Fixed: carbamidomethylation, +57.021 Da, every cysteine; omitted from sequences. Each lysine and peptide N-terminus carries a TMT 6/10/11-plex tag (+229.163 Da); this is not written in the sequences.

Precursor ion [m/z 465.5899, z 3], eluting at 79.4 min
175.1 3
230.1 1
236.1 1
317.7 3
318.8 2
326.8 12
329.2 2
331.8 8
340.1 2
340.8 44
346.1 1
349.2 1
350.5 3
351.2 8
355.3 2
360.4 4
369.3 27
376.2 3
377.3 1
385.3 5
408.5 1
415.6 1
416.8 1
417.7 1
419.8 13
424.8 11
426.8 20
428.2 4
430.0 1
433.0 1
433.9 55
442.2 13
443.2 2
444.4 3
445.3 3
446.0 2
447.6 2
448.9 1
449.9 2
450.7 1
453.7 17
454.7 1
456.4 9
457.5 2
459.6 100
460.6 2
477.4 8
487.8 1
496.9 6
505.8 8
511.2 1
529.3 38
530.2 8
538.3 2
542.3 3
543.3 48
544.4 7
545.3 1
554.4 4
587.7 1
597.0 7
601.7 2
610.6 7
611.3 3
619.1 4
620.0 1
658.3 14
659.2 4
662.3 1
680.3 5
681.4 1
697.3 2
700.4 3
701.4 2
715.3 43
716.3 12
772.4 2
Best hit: VVDHGESGPLR (0.99)
Formula: C57[13C]4H100N17[15N]O19; Calculated mass: 1393.7517 Da; Mass error: -2.7 ppm; Intensity explained: 74%; From protein: SEC24 homolog C, COPII coat complex component (Sec24c, A0A0G2K626); Residues: 438-448; Protein's organism: Rattus norvegicus; Stretches of unproven order: V1-V2
Fragment matches: y1+ (175.1) | y3+ (385.3) | y4+ (442.2) | y5+ (529.3) | y6+ (658.3) | y7+ (715.3) | y8++ (426.8) | b2+ (428.2) | b3+ (543.3) | b4+ (680.3) | b4++ (340.8) | b5++ (369.3) | b6++ (433.9) | b7++ (477.4) | b8++ (505.8) | b9++ (554.4) | y7-H2O+ (697.3) | b6-H2O++ (424.8) | precursor-H2O+++ (459.6) | y4+ M+1 (443.2) | y5+ M+1 (530.2) | b3+ M+1 (544.4) | y6+ M+1 (659.2) | b4+ M+1 (681.4) | y7+ M+1 (716.3)

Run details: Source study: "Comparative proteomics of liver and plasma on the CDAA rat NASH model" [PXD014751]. Sample source (organism): Rattus norvegicus. Protein digestion was performed with trypsin. MS/MS on Orbitrap Fusion Lumos, fragmentation by CID. MS2 resolution: low (0.5 m/z tolerance).